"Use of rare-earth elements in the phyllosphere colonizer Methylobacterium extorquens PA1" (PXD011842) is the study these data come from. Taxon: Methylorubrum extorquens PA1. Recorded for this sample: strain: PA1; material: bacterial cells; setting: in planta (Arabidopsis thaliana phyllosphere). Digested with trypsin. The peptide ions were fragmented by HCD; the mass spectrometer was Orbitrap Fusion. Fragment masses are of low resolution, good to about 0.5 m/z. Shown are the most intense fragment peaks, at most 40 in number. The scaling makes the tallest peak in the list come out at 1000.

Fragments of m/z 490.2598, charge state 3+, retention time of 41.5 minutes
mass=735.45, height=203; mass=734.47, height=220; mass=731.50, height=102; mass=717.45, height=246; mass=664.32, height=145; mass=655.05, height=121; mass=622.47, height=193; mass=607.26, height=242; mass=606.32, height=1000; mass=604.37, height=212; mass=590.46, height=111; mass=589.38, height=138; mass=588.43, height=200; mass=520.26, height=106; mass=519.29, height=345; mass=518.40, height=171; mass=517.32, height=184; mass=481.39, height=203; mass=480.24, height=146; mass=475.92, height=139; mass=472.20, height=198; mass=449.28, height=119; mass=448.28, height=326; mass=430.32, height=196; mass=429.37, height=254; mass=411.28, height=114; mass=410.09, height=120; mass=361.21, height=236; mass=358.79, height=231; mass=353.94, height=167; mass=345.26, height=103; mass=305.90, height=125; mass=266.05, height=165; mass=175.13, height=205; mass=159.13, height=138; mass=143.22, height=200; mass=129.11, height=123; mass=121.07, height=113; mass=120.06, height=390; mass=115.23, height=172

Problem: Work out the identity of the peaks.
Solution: 606.32: y5, 519.29: y4, 448.28: y3, 717.45: b8-H2O or y6-NH3, 607.26: y5 isotope, 361.21: y2, 734.47: y6, 604.37: b7-H2O, 175.13: y1, 143.22: b2, 622.47: b7, 475.92: b10^2, 159.13: immonium W, 449.28: y3 isotope, 520.26: y4 isotope

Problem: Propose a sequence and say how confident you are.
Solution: AAGAHLTLQSASWR 0.99